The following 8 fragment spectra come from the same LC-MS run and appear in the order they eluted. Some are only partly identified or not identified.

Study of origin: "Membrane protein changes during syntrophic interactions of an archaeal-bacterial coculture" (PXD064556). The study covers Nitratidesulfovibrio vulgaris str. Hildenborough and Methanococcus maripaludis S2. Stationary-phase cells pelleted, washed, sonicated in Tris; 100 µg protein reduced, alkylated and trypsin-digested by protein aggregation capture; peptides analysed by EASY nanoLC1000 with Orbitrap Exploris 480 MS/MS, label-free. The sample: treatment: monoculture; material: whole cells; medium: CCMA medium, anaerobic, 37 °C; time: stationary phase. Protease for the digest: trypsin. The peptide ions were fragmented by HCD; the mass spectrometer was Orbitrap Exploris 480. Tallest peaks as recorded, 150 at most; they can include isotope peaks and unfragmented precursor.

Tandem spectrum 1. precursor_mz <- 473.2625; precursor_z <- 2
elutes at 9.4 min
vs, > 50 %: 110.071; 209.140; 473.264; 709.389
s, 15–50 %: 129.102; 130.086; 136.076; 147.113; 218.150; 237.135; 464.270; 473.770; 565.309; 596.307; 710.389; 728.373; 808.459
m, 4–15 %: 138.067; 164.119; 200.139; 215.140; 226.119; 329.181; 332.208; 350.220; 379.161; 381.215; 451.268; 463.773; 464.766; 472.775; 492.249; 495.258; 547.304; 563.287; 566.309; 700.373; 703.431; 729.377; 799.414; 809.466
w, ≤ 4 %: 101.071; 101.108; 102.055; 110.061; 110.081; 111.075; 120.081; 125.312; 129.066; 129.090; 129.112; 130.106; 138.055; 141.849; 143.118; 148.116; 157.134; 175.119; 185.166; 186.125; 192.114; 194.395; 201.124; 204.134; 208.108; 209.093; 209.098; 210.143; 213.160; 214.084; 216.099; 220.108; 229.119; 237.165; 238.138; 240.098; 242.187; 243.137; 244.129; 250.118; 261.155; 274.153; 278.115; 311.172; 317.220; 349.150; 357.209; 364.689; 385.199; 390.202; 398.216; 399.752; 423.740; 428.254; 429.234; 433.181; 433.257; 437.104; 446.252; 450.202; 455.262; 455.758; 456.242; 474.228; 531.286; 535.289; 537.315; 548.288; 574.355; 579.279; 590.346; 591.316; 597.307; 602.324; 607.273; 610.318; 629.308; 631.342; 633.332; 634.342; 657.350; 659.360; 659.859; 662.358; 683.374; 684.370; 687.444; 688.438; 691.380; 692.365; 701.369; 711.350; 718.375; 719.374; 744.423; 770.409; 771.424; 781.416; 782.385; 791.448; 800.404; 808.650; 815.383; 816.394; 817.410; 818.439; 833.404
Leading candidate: HVLTNYAK (prob. 0.99)
Calculated monoisotopic mass: 944.5080 Da
Explained intensity: 79%
Protein match: tRNA(Ile)-lysidine/2-thiocytidine synthase N-terminal domain-containing protein (MMP1353, Q6LXJ7)
Marked peaks:
147.113,y1
218.150,y2
381.215,y3
495.258,y4
596.307,y5
709.389,y6
808.459,y7
237.135,b2
350.220,b3
451.268,b4
565.309,b5
728.373,b6
364.689,b6(2+)
799.414,b7
129.102,y1-18
130.086,y1-17
200.139,y2-18
201.124,y2-17
579.279,y5-17
691.380,y6-18
692.365,y6-17
332.208,b3-18
433.257,b4-18
547.304,b5-18
548.288,b5-17
274.153,b5-18(2+)
711.350,b6-17
782.385,b7-17
209.140,a2
537.315,a5
473.264,prec(2+)
185.166,int(VL-28)
213.160,int(VL)
215.140,int(LT)
216.099,int(TN)
250.118,int(NY-28)
278.115,int(NY)
311.172,int(LTN-18)
329.181,int(LTN)
349.150,int(NYA)
379.161,int(TNY)
428.254,int(VLTN)
450.202,int(TNYA)
492.249,int(LTNY)
101.108,imm(K)
110.071,imm(H)
136.076,imm(Y)
111.075,imm(H) isotope
130.106,y1-18 isotope
148.116,y1 isotope
210.143,a2 isotope
238.138,b2 isotope
473.770,prec(2+) isotope
566.309,b5 isotope
597.307,y5 isotope
710.389,y6 isotope
729.377,b6 isotope
809.466,y7 isotope

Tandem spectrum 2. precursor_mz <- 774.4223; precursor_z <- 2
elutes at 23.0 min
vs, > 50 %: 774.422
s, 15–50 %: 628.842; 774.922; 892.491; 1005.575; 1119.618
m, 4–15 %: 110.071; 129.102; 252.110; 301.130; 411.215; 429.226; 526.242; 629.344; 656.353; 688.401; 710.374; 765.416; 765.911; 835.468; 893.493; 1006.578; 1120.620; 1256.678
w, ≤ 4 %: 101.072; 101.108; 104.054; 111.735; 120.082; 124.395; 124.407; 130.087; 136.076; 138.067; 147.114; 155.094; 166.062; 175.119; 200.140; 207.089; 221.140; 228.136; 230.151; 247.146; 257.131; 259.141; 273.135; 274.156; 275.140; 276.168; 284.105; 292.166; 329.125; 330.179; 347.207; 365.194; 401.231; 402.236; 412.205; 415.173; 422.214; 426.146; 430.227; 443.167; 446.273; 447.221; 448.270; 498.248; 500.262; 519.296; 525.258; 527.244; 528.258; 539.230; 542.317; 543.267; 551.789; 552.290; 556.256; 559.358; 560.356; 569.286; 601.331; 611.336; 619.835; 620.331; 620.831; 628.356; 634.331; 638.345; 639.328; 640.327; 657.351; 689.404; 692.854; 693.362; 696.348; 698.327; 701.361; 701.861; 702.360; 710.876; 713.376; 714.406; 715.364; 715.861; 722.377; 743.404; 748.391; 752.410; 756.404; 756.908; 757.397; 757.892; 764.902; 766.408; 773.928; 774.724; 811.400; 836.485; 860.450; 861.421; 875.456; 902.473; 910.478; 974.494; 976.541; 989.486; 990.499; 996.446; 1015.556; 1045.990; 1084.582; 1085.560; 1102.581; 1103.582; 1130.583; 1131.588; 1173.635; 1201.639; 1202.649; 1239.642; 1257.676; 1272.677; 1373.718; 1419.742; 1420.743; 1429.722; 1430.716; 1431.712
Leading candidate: KYHNLGFEIVATR (prob. 0.99)
Calculated monoisotopic mass: 1546.8256 Da
Explained intensity: 89%
Protein match: Carbamoyl phosphate synthase large chain (carB, Q6LYH8)
Marked peaks:
175.119,y1
276.168,y2
347.207,y3
446.273,y4
559.358,y5
688.401,y6
835.468,y7
892.491,y8
1005.575,y9
1119.618,y10
1256.678,y11
628.842,y11(2+)
1419.742,y12
710.374,y12(2+)
292.166,b2
429.226,b3
543.267,b4
656.353,b5
713.376,b6
860.450,b7
989.486,b8
551.789,b9(2+)
1201.639,b10
1272.677,b11
1373.718,b12
259.141,y2-17
330.179,y3-17
875.456,y8-17
1239.642,y11-17
619.835,y11-18(2+)
620.331,y11-17(2+)
701.861,y12-17(2+)
274.156,b2-18
275.140,b2-17
411.215,b3-18
525.258,b4-18
526.242,b4-17
638.345,b5-18
639.328,b5-17
696.348,b6-17
422.214,b7-17(2+)
101.108,a1
401.231,a3
628.356,a5
765.416,prec-18(2+)
765.911,prec-17(2+)
774.422,prec(2+)
200.140,int(NL-28)
228.136,int(NL)
252.110,int(HN)
273.135,int(YH-28)
301.130,int(YH)
365.194,int(HNL)
415.173,int(YHN)
528.258,int(YHNL)
110.071,imm(H)
120.082,imm(F)
136.076,imm(Y)
402.236,a3 isotope
430.227,b3 isotope
527.244,b4-17 isotope
552.290,b9(2+) isotope
560.356,y5 isotope
620.831,y11-17(2+) isotope
629.344,y11(2+) isotope
640.327,b5-17 isotope
657.351,b5 isotope
689.404,y6 isotope
702.360,y12-17(2+) isotope
710.876,y12(2+) isotope
766.408,prec-17(2+) isotope
774.922,prec(2+) isotope
893.493,y8 isotope
1006.578,y9 isotope
1120.620,y10 isotope
1202.649,b10 isotope
1257.676,y11 isotope
1420.743,y12 isotope

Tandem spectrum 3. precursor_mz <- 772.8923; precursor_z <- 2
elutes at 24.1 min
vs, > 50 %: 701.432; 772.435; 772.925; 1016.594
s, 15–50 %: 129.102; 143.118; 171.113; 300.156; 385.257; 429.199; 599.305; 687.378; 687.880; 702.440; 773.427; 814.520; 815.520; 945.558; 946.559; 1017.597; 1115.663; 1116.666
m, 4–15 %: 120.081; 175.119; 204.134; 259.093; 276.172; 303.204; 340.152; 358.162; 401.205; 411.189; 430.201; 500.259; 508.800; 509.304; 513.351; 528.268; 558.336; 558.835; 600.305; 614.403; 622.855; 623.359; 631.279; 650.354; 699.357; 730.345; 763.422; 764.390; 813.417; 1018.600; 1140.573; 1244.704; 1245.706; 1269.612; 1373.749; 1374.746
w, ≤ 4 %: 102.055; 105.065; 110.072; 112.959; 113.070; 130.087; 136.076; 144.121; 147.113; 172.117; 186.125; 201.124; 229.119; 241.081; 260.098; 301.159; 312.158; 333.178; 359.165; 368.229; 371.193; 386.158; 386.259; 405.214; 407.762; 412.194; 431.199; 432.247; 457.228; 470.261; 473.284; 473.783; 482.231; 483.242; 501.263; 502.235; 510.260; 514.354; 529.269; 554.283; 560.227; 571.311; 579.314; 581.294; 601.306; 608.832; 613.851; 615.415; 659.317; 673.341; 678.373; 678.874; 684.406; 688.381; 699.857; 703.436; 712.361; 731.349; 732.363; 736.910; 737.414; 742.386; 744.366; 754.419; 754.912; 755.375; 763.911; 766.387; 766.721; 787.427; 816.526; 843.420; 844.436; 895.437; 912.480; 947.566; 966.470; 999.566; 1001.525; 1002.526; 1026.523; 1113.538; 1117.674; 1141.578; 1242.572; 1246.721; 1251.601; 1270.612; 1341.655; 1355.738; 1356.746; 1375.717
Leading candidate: FKENNVYAFEVGK (prob. 0.90)
Calculated monoisotopic mass: 1543.7671 Da
Explained intensity: 10%
Protein match: Selenide, water dikinase (selD, P60820)
Marked peaks:
147.113,y1
204.134,y2
303.204,y3
432.247,y4
579.314,y5
650.354,y6
813.417,y7
912.480,y8
1026.523,y9
1140.573,y10
1269.612,y11
699.357,y12(2+)
276.172,b2
405.214,b3
732.363,b6
895.437,b7
966.470,b8
1113.538,b9
1242.572,b10
1341.655,b11
129.102,y1-18
130.087,y1-17
186.125,y2-18
1251.601,y11-18
502.235,b4-17
102.055,imm(E)
120.081,imm(F)
136.076,imm(Y)
699.857,y12(2+) isotope
1141.578,y10 isotope
1270.612,y11 isotope
Probable second peptide in the scan: AVEEVAMISTKPLR (2+, m/z 772.43): b2 171.113, y1 175.119, b3 300.156, y3 385.257, b4 429.199, y4 513.351, b5 528.268, b6 599.305, y5 614.403, y6 701.432, b7 730.345, y7 814.520, y8 945.558, y9 1016.594, y10 1115.663, y11 1244.704, y12 1373.749

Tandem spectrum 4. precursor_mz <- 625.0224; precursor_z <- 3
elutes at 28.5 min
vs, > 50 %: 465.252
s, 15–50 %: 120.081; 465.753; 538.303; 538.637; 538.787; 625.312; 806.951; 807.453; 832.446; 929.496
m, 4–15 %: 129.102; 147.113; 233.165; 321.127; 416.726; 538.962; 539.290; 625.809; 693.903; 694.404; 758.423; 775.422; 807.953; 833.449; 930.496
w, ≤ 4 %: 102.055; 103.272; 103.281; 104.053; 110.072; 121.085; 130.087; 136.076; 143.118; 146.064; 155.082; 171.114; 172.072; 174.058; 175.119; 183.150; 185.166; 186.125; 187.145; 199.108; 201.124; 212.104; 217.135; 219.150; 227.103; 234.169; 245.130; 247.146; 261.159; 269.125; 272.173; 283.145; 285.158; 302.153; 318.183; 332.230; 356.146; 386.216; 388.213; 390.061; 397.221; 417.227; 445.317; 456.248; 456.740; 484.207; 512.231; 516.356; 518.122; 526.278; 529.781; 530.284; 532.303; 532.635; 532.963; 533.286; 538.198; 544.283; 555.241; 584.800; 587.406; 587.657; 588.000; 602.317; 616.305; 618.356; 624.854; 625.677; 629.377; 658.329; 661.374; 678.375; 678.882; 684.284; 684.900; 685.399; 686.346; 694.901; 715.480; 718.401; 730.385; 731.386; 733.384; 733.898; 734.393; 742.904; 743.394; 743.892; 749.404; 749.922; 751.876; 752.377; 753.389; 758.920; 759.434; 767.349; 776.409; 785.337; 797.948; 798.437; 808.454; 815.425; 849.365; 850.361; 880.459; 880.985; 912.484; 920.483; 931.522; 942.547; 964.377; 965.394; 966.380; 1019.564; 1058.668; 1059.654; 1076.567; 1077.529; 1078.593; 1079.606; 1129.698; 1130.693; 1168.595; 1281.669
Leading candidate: LFPEEQAETLKAAIGKK (prob. 0.50); alternatively LFPEEQAETIKAAIGKK (prob. 0.50)
Leucine and isoleucine cannot be told apart here.
Marked peaks under the best match:
147.113,y1
332.230,y3
445.317,y4
516.356,y5
715.480,y7
1058.668,y10
1129.698,y11
629.377,y12(2+)
693.903,y13(2+)
758.423,y14(2+)
806.951,y15(2+)
538.303,y15(3+)
261.159,b2
616.305,b5
129.102,y1-18
130.087,y1-17
684.900,y13-18(2+)
749.922,y14-17(2+)
797.948,y15-18(2+)
798.437,y15-17(2+)
233.165,a2
356.146,int(PEE)
484.207,int(PEEQ)
555.241,int(PEEQA)
684.284,int(PEEQAE)
102.055,imm(E)
120.081,imm(F)
121.085,imm(F) isotope
234.169,a2 isotope
538.637,y15(3+) isotope
685.399,y13-18(2+) isotope
694.404,y13(2+) isotope
694.901,y13(2+) 2nd isotope
758.920,y14(2+) isotope
807.453,y15(2+) isotope
807.953,y15(2+) 2nd isotope
808.454,y15(2+) 3rd isotope
1130.693,y11 isotope

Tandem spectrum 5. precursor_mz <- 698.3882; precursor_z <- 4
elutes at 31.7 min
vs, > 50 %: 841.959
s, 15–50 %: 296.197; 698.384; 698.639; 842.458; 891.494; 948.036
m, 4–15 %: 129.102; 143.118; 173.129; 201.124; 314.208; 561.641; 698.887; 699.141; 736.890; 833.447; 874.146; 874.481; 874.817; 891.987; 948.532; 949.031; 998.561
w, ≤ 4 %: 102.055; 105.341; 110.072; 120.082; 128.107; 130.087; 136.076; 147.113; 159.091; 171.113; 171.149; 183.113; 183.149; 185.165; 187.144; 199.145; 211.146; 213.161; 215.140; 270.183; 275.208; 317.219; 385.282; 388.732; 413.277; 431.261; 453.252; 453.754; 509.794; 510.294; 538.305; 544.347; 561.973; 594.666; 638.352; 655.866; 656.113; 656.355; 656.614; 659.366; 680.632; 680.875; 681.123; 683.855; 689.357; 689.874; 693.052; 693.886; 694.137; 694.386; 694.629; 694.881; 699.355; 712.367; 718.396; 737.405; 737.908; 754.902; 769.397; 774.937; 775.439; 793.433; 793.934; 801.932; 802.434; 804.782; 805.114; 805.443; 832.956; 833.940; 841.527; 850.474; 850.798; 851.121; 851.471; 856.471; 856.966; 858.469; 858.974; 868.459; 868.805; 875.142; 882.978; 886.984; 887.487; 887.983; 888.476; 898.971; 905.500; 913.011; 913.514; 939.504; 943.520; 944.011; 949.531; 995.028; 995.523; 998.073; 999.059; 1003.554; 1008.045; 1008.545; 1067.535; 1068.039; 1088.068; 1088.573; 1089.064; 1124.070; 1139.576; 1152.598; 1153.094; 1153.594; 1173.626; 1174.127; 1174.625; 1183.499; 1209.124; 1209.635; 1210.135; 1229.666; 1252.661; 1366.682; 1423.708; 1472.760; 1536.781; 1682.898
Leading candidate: AVAHRLQELGLEASRDELWEIVKK (prob. 0.90)
Calculated monoisotopic mass: 2789.5188 Da
Explained intensity: 32%
Protein match: 2-oxosuberate synthase, first step (aksA, Q6M0W5)
Marked peaks:
147.113,y1
275.208,y2
737.405,y12(2+)
801.932,y13(2+)
858.469,y14(2+)
886.984,y15(2+)
943.520,y16(2+)
1008.045,y17(2+)
804.782,y20(3+)
850.474,y21(3+)
874.146,y22(3+)
655.866,y22(4+)
680.632,y23(4+)
171.113,b2
388.732,b7(2+)
905.500,b8
453.252,b8(2+)
509.794,b9(2+)
538.305,b10(2+)
659.366,b12(2+)
995.028,b18(2+)
1088.068,b19(2+)
1152.598,b20(2+)
1209.124,b21(2+)
129.102,y1-18
130.087,y1-17
143.118,a2
693.886,prec-18(4+)
694.137,prec-17(4+)
698.384,prec(4+)
102.055,imm(E)
110.072,imm(H)
159.091,imm(W)
453.754,b8(2+) isotope
510.294,b9(2+) isotope
656.113,y22(4+) isotope
694.386,prec-17(4+) isotope
698.639,prec(4+) isotope
698.887,prec(4+) 2nd isotope
699.141,prec(4+) 3rd isotope
737.908,y12(2+) isotope
802.434,y13(2+) isotope
805.114,y20(3+) isotope
805.443,y20(3+) 2nd isotope
858.974,y14(2+) isotope
874.481,y22(3+) isotope
874.817,y22(3+) 2nd isotope
887.487,y15(2+) isotope
887.983,y15(2+) 2nd isotope
888.476,y15(2+) 3rd isotope
995.523,b18(2+) isotope
1008.545,y17(2+) isotope
1088.573,b19(2+) isotope
1153.094,b20(2+) isotope
1153.594,b20(2+) 2nd isotope
1209.635,b21(2+) isotope
1210.135,b21(2+) 2nd isotope
Probable second peptide in the scan: VTIVPINEEERASIINGLK (3+, m/z 699.07): b2 201.124, b3 314.208, y3 317.219, b4 413.277, y4 431.261, y5 544.347

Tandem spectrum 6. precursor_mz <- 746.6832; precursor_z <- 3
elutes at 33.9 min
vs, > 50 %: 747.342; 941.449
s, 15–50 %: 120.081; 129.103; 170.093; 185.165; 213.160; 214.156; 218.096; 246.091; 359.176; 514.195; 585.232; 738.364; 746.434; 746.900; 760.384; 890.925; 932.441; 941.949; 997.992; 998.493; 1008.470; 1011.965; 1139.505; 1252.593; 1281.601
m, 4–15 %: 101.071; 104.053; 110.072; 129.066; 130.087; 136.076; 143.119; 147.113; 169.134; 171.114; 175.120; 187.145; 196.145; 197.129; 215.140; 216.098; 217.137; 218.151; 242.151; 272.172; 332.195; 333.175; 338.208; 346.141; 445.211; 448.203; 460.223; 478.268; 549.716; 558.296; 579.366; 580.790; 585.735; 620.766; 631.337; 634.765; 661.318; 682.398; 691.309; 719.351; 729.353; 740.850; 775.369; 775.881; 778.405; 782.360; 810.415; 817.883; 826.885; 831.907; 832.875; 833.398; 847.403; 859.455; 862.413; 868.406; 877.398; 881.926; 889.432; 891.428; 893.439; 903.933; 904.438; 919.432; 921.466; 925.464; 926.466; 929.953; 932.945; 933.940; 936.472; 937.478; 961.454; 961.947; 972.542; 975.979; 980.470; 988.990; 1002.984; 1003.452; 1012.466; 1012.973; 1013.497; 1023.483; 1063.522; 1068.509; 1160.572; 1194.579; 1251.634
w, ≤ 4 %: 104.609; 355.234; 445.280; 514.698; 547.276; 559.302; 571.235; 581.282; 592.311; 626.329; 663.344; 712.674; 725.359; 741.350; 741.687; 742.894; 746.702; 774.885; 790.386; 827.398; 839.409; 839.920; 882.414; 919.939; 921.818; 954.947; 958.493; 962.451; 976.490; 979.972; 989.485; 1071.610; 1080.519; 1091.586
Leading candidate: TNTDEEFLQM(ox)VKDAMHAGGK (prob. 0.55); alternatively TNTDEEFLQMVKDAM(ox)HAGGK (prob. 0.30)
These differ only in where the modification sits.
Protein match: 2-amino-3,7-dideoxy-D-threo-hept-6-ulosonate synthase (aroA', Q6LZE3)
Marked peaks under the best match:
147.113,y1
332.195,y4
1160.572,y11
580.790,y11(2+)
774.885,y14(2+)
839.409,y15(2+)
903.933,y16(2+)
961.454,y17(2+)
1011.965,y18(2+)
216.098,b2
129.103,y1-18
130.087,y1-17
742.894,y14-64(2+)
979.972,y18-64(2+)
1002.984,y18-18(2+)
1003.452,y18-17(2+)
101.071,imm(Q)
104.053,imm(M)
110.072,imm(H)
120.081,imm(F)
904.438,y16(2+) isotope
980.470,y18-64(2+) isotope
1012.466,y18(2+) isotope
1012.973,y18(2+) 2nd isotope

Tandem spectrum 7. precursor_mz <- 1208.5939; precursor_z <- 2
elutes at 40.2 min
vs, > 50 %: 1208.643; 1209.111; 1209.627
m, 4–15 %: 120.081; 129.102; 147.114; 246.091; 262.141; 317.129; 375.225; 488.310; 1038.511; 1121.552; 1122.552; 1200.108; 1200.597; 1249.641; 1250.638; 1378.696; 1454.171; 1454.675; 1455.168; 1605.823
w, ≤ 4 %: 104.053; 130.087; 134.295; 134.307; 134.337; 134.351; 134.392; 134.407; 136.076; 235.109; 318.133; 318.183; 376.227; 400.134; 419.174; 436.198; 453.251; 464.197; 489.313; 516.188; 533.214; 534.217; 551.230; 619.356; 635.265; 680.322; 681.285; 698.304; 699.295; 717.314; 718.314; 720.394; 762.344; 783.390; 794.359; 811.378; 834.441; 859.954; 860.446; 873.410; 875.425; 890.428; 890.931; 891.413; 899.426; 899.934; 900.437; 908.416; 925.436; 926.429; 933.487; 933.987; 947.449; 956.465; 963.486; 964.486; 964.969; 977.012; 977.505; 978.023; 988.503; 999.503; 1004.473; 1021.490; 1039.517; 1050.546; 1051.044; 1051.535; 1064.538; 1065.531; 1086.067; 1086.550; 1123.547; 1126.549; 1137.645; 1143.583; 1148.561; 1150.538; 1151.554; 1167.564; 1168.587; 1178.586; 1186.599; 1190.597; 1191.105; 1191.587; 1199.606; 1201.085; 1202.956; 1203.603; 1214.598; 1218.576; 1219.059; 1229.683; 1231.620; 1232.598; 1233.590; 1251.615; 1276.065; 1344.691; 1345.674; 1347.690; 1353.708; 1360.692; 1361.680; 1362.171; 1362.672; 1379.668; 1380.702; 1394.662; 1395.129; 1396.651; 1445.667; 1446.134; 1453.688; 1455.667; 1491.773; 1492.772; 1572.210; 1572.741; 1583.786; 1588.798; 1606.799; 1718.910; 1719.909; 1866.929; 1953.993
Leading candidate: MNAFSFLNLEKGTENTMIIDK (prob. 0.90)
Calculated monoisotopic mass: 2415.1814 Da
Explained intensity: 34%
Marked peaks:
147.114,y1
262.141,y2
375.225,y3
488.310,y4
619.356,y5
720.394,y6
834.441,y7
963.486,y8
1064.538,y9
1121.552,y10
1249.641,y11
1378.696,y12
1491.773,y13
1605.823,y14
1718.910,y15
859.954,y15(2+)
933.487,y16(2+)
977.012,y17(2+)
1050.546,y18(2+)
1086.067,y19(2+)
246.091,b2
317.129,b3
464.197,b4
551.230,b5
698.304,b6
811.378,b7
925.436,b8
1038.511,b9
1167.564,b10
899.426,b16(2+)
964.969,b17(2+)
1021.490,b18(2+)
129.102,y1-18
130.087,y1-17
1231.620,y11-18
1360.692,y12-18
1361.680,y12-17
1588.798,y14-17
533.214,b5-18
681.285,b6-17
794.359,b7-17
908.416,b8-17
1150.538,b10-17
890.428,b16-18(2+)
890.931,b16-17(2+)
1126.549,b20-18(2+)
783.390,a7
1199.606,prec-18(2+)
1200.108,prec-17(2+)
235.109,int(FS)
104.053,imm(M)
120.081,imm(F)
318.133,b3 isotope
376.227,y3 isotope
489.313,y4 isotope
534.217,b5-18 isotope
899.934,b16(2+) isotope
900.437,b16(2+) 2nd isotope
933.987,y16(2+) isotope
964.486,y8 isotope
977.505,y17(2+) isotope
1039.517,b9 isotope
1051.044,y18(2+) isotope
1122.552,y10 isotope
1123.547,y10 2nd isotope
1250.638,y11 isotope
1492.772,y13 isotope
1719.909,y15 isotope

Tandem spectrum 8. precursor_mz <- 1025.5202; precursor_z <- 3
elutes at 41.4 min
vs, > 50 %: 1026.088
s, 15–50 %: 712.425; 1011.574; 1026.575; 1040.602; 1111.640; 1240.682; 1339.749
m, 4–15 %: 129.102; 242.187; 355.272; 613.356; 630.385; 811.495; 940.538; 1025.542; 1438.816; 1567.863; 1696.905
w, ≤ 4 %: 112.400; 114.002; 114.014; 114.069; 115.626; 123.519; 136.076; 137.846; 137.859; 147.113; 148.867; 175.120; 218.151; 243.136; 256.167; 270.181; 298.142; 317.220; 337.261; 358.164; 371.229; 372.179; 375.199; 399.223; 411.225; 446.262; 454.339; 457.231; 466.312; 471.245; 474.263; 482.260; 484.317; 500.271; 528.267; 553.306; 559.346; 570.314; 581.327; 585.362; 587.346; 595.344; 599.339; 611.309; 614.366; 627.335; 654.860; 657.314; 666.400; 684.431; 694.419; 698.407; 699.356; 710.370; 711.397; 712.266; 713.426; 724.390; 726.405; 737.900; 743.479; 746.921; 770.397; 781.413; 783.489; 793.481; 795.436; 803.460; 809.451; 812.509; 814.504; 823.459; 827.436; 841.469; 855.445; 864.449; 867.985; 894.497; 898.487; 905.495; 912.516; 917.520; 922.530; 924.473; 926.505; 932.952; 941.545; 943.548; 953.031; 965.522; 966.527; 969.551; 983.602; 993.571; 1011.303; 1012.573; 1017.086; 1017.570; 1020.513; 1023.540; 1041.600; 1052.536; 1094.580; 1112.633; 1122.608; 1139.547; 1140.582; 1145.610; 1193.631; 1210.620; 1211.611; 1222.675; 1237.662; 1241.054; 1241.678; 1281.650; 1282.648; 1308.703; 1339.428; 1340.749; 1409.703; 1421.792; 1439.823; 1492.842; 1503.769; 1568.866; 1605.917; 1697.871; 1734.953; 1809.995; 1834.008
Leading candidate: KPVVAYIENMGASAAYQAASSTNYIVAER (prob. 0.90)
Calculated monoisotopic mass: 3073.5179 Da
Explained intensity: 3%
Protein match: Basic helix-loop-helix dimerization domain bHLH:Peptidase U7:Signal peptide peptidase, SppA 36 kDa type (MMP1069, Q6LYC2)
Marked peaks:
175.120,y1
375.199,y3
474.263,y4
587.346,y5
864.449,y7
965.522,y8
1052.536,y9
1139.547,y10
1210.620,y11
1281.650,y12
1409.703,y13
1145.610,b10
932.952,b18(2+)
570.314,y5-17
136.076,imm(Y)
966.527,y8 isotope
1282.648,y12 isotope
Probable second peptide in the scan: LKIEEVVEAPEAIALEVAK (2+, m/z 1026.09): y1 147.113, y2 218.151, b2 242.187, y3 317.220, b3 355.272, y4 446.262, b4 484.317, y5 559.346, b5 613.356, y6 630.385, b6 712.425, b7 811.495, y8 814.504, b8 940.538, y9 943.548, b9 1011.574, y10 1040.602, y11 1111.640, b11 1237.662, y12 1240.682, b12 1308.703, y13 1339.749, b13 1421.792, y14 1438.816, y15 1567.863, b15 1605.917, y16 1696.905, b16 1734.953, y17 1809.995